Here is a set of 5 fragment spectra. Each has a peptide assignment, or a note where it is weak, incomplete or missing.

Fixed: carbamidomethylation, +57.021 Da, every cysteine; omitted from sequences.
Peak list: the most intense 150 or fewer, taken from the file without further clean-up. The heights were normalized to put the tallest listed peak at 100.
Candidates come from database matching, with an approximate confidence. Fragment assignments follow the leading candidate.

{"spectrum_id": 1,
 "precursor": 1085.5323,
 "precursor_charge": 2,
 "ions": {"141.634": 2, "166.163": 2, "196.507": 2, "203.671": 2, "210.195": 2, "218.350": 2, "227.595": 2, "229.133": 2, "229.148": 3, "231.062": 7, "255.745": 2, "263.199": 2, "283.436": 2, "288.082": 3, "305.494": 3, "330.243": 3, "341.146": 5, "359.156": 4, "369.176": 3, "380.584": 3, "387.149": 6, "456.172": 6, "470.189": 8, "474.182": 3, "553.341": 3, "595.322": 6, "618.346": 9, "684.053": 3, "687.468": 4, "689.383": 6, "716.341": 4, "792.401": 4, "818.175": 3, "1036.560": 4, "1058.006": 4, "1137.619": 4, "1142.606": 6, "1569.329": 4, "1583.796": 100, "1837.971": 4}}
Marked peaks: 618.346: y6 | 689.383: y7 | 1036.560: y10 | 1137.619: y11 | 1583.796: y15 | 792.401: y15^2 | 231.062: b2 | 288.082: b3 | 387.149: b4 | 474.182: b5 | 456.172: b5-H2O | 359.156: a4
First choice: DDGVSIPGEYTSFLAPISSSK
Confidence in the match: good, 90%
Mods: none
Mass error: +1.1 ppm
Organism: Mus musculus

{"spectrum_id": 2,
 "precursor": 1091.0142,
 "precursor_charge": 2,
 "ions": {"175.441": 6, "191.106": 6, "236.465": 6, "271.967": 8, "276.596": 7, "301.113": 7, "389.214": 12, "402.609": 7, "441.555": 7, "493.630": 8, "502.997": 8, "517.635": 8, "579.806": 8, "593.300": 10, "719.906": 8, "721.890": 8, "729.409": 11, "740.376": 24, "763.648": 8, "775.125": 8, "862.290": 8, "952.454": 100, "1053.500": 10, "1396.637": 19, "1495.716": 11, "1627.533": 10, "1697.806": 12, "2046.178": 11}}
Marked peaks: 389.214: y4 | 593.300: y6 | 740.376: y7 | 952.454: y9 | 1053.500: y10 | 301.113: internal-GGDA
First choice: IGGDAATTVNNNTPDFGFGGQK
Confidence in the match: tentative, 60%

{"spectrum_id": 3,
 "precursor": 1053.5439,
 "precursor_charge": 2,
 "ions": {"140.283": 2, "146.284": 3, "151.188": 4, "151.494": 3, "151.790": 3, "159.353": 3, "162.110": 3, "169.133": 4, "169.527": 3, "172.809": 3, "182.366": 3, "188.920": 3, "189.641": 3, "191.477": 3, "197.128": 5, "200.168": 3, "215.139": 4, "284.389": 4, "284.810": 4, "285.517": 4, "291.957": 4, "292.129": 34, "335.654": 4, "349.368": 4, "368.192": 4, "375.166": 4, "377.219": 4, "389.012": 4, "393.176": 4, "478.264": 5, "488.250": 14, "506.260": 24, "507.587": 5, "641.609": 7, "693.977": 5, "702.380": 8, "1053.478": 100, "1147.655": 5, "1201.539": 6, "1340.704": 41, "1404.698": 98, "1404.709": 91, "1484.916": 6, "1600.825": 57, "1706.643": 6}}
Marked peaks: 1404.709: y14 | 1600.825: y16 | 292.129: b3 | 506.260: b5 | 702.380: b7 | 1340.704: y14-CH4SO | 488.250: b5-H2O | 478.264: a5 | 169.133: internal-PV-CO | 197.128: internal-PV | 215.139: internal-IT | 368.192: internal-PGGVG
First choice: AGYITPVPGGVGPMTVAM(+15.99)LMK
Confidence in the match: speculative, 30%
Other possibilities: AGYITPVPGGVGPMTVAMLM(+15.99)K [speculative, 15%]; AGYITPVPGGVGPM(+15.99)TVAMLMK [speculative, 15%]
Positional isomers that this scan does not fully resolve.

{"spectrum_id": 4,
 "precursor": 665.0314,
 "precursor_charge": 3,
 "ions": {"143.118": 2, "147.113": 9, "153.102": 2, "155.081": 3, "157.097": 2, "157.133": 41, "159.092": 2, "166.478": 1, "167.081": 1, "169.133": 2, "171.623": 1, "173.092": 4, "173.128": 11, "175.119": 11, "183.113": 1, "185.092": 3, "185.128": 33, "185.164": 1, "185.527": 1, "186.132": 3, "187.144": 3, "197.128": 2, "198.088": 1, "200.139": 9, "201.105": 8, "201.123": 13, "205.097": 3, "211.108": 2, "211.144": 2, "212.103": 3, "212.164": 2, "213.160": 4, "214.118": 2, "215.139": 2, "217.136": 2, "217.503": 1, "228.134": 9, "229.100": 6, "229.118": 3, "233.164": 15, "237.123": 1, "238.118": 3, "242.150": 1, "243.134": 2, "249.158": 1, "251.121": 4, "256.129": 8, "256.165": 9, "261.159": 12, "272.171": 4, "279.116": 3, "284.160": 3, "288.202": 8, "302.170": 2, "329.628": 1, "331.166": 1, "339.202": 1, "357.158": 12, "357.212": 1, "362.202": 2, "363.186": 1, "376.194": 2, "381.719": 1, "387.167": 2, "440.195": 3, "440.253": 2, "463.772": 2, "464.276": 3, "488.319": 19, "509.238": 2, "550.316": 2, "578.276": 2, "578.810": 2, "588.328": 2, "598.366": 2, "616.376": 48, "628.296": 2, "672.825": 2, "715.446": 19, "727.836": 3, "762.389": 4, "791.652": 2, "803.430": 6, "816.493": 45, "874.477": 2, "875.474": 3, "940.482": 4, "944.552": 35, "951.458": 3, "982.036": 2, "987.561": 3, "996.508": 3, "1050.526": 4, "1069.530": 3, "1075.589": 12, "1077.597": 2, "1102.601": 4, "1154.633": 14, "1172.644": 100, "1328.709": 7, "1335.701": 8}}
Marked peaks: 175.119: y1 | 288.202: y2 | 488.319: y4 | 616.376: y5 | 715.446: y6 | 816.493: y7 | 944.552: y8 | 1075.589: y9 | 1172.644: y10 | 1335.701: y11 | 185.128: b2 | 256.165: b3 | 357.212: b4 | 598.366: y5-H2O | 463.772: y8-H2O^2 | 1154.633: y10-H2O | 339.202: b4-H2O | 440.253: b5-H2O | 803.430: b8-H2O | 157.133: a2 | 155.081: internal-AT-H2O | 173.092: internal-AT | 173.128: internal-TV-CO | 183.113: internal-TV-H2O | 200.139: internal-VQ-CO | 201.105: internal-PM-CO | 201.123: internal-TV | 228.134: internal-VQ | 229.100: internal-PM | 284.160: internal-TTV-H2O | 302.170: internal-TTV | 357.158: internal-PMQ | 186.132: b2+i
First choice: AIATTVTYPMQTVQSILR
Confidence in the match: firm, 99%
Mods: none
Mass error: +0.5 ppm
Organism: Mus musculus

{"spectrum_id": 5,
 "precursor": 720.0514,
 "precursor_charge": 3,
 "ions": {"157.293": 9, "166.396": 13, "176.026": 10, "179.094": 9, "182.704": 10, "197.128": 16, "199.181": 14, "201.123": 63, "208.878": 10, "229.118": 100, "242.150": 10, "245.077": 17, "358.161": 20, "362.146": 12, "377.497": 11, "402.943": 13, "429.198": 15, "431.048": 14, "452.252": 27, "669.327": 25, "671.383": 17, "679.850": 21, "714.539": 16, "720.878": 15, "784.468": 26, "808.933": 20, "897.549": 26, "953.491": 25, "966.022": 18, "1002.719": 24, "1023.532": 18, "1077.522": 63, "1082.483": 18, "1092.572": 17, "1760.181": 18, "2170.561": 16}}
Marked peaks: 452.252: y4 | 953.491: y9 | 808.933: y15^2 | 229.118: b2 | 358.161: b3 | 429.198: b4 | 1092.572: b10 | 201.123: a2
First choice: IDEALINSHVLATSEIFASK
Confidence in the match: good, 90%
Mods: none
Mass error: +0.3 ppm
Organism: Mus musculus

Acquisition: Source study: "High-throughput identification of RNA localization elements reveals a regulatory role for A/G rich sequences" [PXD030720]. organism=Mus musculus. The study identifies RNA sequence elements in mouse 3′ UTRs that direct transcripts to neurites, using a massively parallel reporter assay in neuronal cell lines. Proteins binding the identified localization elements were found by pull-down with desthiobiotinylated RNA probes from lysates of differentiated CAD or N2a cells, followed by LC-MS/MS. Desthiobiotinylated in vitro transcribed RNA probes on streptavidin beads incubated with differentiated CAD or N2a cell lysate; eluates TCA-precipitated, microwave-assisted trypsin digestion; nanoAcquity UPLC with Q Exactive, HCD; MaxQuant label-free. The digesting enzyme was trypsin. The instrument used was Q Exactive HF. Charge deconvolution was applied to those fragments whose charge was readable.